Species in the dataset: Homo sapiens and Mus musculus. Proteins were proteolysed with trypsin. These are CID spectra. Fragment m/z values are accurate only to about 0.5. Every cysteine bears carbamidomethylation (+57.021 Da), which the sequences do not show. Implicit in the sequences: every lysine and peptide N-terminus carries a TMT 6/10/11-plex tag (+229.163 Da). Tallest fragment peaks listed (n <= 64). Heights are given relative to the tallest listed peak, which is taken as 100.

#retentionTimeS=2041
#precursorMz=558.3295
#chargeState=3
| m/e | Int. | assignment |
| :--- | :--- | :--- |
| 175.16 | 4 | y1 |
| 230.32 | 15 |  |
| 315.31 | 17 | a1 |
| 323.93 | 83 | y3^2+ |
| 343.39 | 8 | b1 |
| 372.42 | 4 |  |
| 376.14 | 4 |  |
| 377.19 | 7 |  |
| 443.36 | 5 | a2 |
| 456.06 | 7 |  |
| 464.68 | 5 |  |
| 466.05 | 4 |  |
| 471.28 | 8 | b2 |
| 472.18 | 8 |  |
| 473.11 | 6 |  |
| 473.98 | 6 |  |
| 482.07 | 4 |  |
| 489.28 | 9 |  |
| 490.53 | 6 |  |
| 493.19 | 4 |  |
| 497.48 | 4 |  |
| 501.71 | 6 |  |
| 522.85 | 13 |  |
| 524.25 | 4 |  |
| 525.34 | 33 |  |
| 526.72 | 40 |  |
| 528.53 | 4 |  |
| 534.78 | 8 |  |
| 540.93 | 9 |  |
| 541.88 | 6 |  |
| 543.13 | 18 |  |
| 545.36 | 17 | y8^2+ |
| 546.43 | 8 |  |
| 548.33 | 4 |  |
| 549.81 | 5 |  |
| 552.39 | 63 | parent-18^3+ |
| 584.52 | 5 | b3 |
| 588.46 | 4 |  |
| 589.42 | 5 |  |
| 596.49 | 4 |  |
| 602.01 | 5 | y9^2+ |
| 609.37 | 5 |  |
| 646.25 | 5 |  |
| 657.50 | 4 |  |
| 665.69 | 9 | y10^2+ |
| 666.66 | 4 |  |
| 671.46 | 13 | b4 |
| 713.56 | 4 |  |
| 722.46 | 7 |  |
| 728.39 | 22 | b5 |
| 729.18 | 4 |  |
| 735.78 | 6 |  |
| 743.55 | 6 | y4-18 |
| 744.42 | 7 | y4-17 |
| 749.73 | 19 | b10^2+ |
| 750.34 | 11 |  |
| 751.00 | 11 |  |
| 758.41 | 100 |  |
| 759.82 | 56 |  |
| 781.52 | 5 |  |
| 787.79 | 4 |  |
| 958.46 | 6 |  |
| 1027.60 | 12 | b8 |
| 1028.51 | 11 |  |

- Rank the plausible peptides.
  LQLSGPSDNKR
How sure: 0.98

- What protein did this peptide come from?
  Protein FAM171A2 (Fam171a2, A2A699, Mus musculus), residues 354 to 364.

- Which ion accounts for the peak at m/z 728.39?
  m/z 728.39 is labelled b5, which refers to the first 5 residues (LQLSG), charge 1+.

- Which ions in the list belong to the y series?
  y1, y3, y8, y9 and y10.